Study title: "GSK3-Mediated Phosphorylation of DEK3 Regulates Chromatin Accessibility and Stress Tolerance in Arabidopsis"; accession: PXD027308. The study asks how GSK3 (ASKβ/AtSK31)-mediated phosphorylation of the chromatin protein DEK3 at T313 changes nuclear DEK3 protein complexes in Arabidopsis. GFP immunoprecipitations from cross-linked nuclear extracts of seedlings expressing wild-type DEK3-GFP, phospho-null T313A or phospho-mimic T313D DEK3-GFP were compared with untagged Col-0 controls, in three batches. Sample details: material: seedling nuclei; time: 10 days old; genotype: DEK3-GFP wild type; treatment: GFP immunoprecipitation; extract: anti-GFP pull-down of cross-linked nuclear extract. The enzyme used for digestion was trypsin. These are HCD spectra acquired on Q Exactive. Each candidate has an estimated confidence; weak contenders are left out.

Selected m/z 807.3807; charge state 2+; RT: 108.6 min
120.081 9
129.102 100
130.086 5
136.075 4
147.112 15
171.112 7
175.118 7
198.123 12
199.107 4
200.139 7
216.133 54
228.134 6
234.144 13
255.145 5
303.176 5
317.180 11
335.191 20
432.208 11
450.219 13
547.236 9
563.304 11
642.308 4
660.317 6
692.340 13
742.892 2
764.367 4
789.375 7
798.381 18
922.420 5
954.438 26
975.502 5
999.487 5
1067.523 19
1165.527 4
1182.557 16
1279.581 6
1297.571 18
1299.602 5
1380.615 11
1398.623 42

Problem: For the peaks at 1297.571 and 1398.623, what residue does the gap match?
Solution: The difference is 101.052, which corresponds to threonine (T), residue mass 101.048.

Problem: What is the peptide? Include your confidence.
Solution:
1. SKTDDLFDELDTSK (high)

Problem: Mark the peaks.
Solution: 129.102 (y1-H2O) | 216.133 (b2) | 1398.623 (y12) | 954.438 (y8) | 335.191 (y3) | 1067.523 (y9) | 798.381 (prec-H2O²⁺) | 1297.571 (y11) | 1182.557 (y10) | 147.112 (y1) | 692.340 (y6) | 450.219 (y4) | 234.144 (y2) | 198.123 (b2-H2O) | 432.208 (b4) | 317.180 (b3) | 1380.615 (b12) | 563.304 (y5) | 120.081 (imm F) | 547.236 (b5) | 789.375 (b7-H2O) | 660.317 (b6) | 1279.581 (b11) | 922.420 (b8) | 130.086 (y1-NH3) | 199.107 (b2-NH3) | 642.308 (b6-H2O) | 1165.527 (y10-NH3)

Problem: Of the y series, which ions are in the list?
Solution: y1, y2, y3, y4, y5, y6, y8, y9, y10, y11 and y12.

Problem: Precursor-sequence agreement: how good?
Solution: Since the calculated m/z is 807.3807, the error works out to 0.0 ppm.

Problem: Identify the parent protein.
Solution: DNA topoisomerase 1 alpha (TOP1A, P30181), residues 705 to 718; the same sequence is also encoded elsewhere (other genes: 10).